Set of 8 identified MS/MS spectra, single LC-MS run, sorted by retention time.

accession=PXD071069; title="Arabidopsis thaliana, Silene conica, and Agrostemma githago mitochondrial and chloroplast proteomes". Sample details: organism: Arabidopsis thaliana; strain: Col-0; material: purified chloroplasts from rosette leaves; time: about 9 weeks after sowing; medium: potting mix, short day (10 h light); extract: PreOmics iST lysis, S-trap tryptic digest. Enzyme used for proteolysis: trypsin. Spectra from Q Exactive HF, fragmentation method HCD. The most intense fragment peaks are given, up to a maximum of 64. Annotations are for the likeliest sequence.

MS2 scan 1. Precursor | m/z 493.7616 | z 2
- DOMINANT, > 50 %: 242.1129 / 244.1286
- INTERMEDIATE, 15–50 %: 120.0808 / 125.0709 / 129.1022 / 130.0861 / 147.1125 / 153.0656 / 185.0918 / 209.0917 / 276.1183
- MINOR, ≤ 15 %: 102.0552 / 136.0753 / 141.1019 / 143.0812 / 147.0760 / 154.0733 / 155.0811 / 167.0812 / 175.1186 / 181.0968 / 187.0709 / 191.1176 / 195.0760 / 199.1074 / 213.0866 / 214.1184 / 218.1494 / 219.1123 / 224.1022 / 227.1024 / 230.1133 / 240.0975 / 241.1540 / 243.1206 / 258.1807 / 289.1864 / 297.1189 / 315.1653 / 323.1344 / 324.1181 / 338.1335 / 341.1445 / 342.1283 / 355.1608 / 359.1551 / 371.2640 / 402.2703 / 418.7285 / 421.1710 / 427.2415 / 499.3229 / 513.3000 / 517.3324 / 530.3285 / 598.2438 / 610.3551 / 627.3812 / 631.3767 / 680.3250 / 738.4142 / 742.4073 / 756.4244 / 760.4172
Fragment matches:
- 147.1125: y1+
- 218.1494: y2+
- 289.1864: y3+
- 402.2703: y4+
- 530.3285: y5+
- 631.3767: y6+
- 760.4172: y7+
- 227.1024: b2+
- 129.1022: y1-H2O+
- 130.0861: y1-NH3+
- 513.3000: y5-NH3+
- 742.4073: y7-H2O+
- 209.0917: b2-H2O+
- 338.1335: b3-H2O+
- 680.3250: b6-H2O+
- 102.0552: a1+
- 199.1074: a2+
- 341.1445: internal-ETQ-H2O
- 359.1551: internal-ETQ
Candidate: EPETQLAAK
Confidence: secure
Runners-up: -
Cleavages seen: 7 of 8

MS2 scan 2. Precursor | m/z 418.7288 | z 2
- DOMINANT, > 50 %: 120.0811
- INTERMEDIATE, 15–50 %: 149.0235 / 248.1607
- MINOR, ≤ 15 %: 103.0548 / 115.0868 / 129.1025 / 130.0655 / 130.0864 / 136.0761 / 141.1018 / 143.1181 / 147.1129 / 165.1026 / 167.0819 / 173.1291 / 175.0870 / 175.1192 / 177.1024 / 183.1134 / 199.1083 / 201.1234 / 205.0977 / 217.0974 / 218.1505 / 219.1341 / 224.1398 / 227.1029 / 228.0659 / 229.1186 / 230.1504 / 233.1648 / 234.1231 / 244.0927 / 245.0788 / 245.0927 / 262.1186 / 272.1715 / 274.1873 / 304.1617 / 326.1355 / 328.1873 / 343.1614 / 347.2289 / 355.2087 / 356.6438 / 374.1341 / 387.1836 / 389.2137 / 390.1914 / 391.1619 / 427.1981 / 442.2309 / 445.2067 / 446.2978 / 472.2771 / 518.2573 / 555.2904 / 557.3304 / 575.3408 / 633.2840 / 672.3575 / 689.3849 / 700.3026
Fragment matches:
- 147.1129: y1+
- 248.1607: y2+
- 347.2289: y3+
- 446.2978: y4+
- 575.3408: y5+
- 689.3849: y6+
- 262.1186: b2+
- 391.1619: b3+
- 129.1025: y1-H2O+
- 130.0864: y1-NH3+
- 230.1504: y2-H2O+
- 557.3304: y5-H2O+
- 672.3575: y6-NH3+
- 245.0927: b2-NH3+
- 374.1341: b3-NH3+
- 234.1231: a2+
- 173.1291: internal-VT-CO
- 183.1134: internal-VT-H2O
- 201.1234: internal-VT
- 229.1186: internal-EV
- 244.0927: internal-NE
- 328.1873: internal-EVV
- 343.1614: internal-NEV
- 442.2309: internal-NEVV
- 120.0811: imm(F)
Candidate: FNEVVTK
Confidence: secure
Runners-up: -
Cleavages seen: 6 of 6

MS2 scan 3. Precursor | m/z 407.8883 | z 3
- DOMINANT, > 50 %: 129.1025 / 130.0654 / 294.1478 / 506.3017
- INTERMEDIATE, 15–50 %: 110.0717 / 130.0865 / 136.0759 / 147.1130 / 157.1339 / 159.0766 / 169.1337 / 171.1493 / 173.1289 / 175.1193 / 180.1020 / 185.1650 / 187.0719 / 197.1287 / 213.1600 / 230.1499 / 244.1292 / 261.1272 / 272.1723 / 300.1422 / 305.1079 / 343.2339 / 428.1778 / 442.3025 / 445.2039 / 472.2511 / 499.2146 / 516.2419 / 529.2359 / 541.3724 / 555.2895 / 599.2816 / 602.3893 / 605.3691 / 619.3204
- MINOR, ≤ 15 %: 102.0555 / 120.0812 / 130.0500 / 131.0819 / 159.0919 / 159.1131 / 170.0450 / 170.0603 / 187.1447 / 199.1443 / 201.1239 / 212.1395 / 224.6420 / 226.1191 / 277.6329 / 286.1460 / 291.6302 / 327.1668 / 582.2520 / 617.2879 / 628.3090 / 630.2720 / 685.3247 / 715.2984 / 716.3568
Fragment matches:
- 147.1130: y1+
- 294.1478: y2+
- 506.3017: y4+
- 605.3691: y5+
- 244.1292: b2+
- 445.2039: b4+
- 516.2419: b5+
- 617.2879: b6+
- 716.3568: b7+
- 129.1025: y1-H2O+
- 130.0865: y1-NH3+
- 230.1499: y2-CH4SO+
- 343.2339: y3-CH4SO+
- 442.3025: y4-CH4SO+
- 541.3724: y5-CH4SO+
- 226.1191: b2-H2O+
- 428.1778: b4-NH3+
- 499.2146: b5-NH3+
- 599.2816: b6-H2O+
- 300.1422: b6-H2O++
Candidate: KDSNATVVLM[Oxidation]K
Confidence: secure
Runners-up: -
Cleavages seen: 7 of 10

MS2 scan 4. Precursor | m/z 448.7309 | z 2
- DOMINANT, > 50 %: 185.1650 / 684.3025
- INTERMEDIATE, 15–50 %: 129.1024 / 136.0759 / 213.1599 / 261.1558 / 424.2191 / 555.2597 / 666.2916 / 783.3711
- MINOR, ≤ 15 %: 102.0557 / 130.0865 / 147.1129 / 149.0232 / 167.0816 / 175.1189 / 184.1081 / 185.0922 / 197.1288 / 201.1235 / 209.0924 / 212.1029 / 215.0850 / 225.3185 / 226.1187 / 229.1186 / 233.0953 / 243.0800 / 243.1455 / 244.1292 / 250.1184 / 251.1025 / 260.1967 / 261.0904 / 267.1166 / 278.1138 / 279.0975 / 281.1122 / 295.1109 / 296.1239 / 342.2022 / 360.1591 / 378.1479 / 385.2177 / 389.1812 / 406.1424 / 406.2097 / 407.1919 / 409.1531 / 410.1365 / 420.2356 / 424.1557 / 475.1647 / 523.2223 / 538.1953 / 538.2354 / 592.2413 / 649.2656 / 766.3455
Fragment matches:
- 147.1129: y1+
- 261.1558: y2+
- 424.2191: y3+
- 555.2597: y4+
- 684.3025: y5+
- 783.3711: y6+
- 213.1599: b2+
- 342.2022: b3+
- 129.1024: y1-H2O+
- 130.0865: y1-NH3+
- 243.1455: y2-H2O+
- 244.1292: y2-NH3+
- 406.2097: y3-H2O+
- 407.1919: y3-NH3+
- 538.2354: y4-NH3+
- 666.2916: y5-H2O+
- 766.3455: y6-NH3+
- 185.1650: a2+
- 201.1235: internal-VE-CO
- 229.1186: internal-VE
- 233.0953: internal-EM-CO
- 243.0800: internal-EM-H2O
- 250.1184: internal-YN-CO
- 261.0904: internal-EM
- 267.1166: internal-MY-CO
- 278.1138: internal-YN
- 295.1109: internal-MY
- 360.1591: internal-VEM
- 406.1424: internal-EMY-H2O
- 409.1531: internal-MYN
- 424.1557: internal-EMY
- 523.2223: internal-VEMY
- 538.1953: internal-EMYN
- 102.0557: imm(E)
- 136.0759: imm(Y)
Candidate: IVEMYNK
Confidence: secure
Runners-up: -
Cleavages seen: 6 of 6

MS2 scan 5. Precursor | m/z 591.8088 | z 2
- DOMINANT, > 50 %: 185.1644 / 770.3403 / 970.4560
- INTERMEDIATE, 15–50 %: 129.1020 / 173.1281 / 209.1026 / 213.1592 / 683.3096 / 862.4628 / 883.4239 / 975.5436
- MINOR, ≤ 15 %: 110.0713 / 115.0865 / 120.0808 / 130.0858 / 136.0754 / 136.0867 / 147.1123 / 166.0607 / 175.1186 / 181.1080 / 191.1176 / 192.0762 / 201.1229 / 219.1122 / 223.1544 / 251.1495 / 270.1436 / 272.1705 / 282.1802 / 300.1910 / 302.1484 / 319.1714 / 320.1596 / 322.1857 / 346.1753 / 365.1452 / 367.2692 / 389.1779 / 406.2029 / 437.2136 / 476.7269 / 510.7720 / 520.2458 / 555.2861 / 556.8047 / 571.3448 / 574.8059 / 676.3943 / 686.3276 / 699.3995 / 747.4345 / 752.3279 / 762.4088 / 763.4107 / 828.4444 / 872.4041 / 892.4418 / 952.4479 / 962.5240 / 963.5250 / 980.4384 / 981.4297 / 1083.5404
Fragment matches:
- 175.1186: y1+
- 319.1714: y3+
- 406.2029: y4+
- 520.2458: y5+
- 683.3096: y6+
- 770.3403: y7+
- 883.4239: y8+
- 970.4560: y9+
- 1083.5404: y10+
- 213.1592: b2+
- 300.1910: b3+
- 302.1484: y3-NH3+
- 389.1779: y4-NH3+
- 752.3279: y7-H2O+
- 952.4479: y9-H2O+
- 476.7269: y9-H2O++
- 282.1802: b3-H2O+
- 185.1644: a2+
- 173.1281: internal-LS-CO
- 201.1229: internal-LS
- 365.1452: internal-SYN
- 136.0754: imm(Y)
Candidate: VLSLSYNSGSR
Confidence: secure
Runners-up: -
Cleavages seen: 9 of 10

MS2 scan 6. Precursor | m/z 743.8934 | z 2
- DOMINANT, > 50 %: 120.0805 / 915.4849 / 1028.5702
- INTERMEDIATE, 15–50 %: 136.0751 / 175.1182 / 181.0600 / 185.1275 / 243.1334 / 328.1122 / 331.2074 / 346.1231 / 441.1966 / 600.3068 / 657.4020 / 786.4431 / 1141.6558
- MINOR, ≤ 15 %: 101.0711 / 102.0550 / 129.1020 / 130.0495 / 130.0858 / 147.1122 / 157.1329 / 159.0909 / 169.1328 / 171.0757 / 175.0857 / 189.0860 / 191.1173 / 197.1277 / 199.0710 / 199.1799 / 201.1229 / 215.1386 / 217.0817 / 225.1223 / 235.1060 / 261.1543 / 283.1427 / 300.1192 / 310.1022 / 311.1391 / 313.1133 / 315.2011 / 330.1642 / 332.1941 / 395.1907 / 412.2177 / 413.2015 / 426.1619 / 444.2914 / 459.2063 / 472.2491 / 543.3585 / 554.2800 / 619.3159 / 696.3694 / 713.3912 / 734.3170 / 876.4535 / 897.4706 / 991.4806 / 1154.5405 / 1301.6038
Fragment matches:
- 175.1182: y1+
- 331.2074: y3+
- 444.2914: y4+
- 543.3585: y5+
- 657.4020: y6+
- 786.4431: y7+
- 915.4849: y8+
- 1028.5702: y9+
- 1141.6558: y10+
- 217.0817: b2+
- 346.1231: b3+
- 459.2063: b4+
- 897.4706: y8-H2O+
- 199.0710: b2-H2O+
- 328.1122: b3-H2O+
- 441.1966: b4-H2O+
- 554.2800: b5-H2O+
- 102.0550: a1+
- 189.0860: a2+
- 215.1386: internal-EL-CO
- 225.1223: internal-EL-H2O
- 243.1334: internal-EL
- 330.1642: internal-SEL
Candidate: ESELIEENVLGVR
Confidence: secure
Runners-up: -
Cleavages seen: 10 of 12
Probably co-isolated: LAFYDYIGNNPAK [z=2] - y1+ 147.1122, b2+ 185.1275, y3+ 315.2011, b3+ 332.1941, y6+ 600.3068, y7+ 713.3912, y8+ 876.4535, y9+ 991.4806, y10+ 1154.5405, y11+ 1301.6038

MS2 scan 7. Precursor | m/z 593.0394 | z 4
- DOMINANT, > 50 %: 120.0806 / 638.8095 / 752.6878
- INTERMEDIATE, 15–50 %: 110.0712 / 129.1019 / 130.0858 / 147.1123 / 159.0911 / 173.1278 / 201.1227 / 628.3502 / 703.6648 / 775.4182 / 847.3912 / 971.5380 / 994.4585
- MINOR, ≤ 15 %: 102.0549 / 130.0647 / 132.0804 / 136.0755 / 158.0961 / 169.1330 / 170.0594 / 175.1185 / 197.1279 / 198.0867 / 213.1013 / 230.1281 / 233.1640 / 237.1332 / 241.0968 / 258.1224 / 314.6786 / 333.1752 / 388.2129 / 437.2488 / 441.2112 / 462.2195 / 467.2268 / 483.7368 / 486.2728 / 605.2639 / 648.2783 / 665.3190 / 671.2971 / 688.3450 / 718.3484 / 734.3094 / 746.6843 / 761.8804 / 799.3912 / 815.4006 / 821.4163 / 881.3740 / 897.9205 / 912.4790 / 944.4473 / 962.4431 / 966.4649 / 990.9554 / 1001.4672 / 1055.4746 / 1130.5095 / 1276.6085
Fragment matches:
- 147.1123: y1+
- 333.1752: y3+
- 462.2195: y4+
- 648.2783: y6+
- 1276.6085: y11+
- 638.8095: y11++
- 688.3450: y12++
- 761.8804: y13++
- 665.3190: y17+++
- 703.6648: y18+++
- 752.6878: y19+++
- 718.3484: b6+
- 847.3912: b7+
- 994.4585: b8+
- 129.1019: y1-H2O+
- 130.0858: y1-NH3+
- 233.1640: a2+
- 966.4649: a8+
- 169.1330: internal-VP-CO
- 197.1279: internal-VP
- 102.0549: imm(E)
- 120.0806: imm(F)
Candidate: IFDRADEFVPERFVGEEGEK
Confidence: secure
Runners-up: -
Cleavages seen: 11 of 19

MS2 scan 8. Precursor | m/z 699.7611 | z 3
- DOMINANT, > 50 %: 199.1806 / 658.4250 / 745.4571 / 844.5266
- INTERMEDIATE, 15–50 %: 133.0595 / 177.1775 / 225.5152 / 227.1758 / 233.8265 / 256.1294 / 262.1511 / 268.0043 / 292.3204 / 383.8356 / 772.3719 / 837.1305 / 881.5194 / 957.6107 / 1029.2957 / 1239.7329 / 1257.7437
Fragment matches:
- 262.1511: y2+
- 658.4250: y6+
- 745.4571: y7+
- 844.5266: y8+
- 957.6107: y9+
- 1257.7437: y13+
- 227.1758: b2+
- 1239.7329: y13-H2O+
- 199.1806: a2+
Candidate: IISSVAVAVAGTAIVSGILLSR
Confidence: probable
Runners-up: -
Cleavages seen: 7 of 21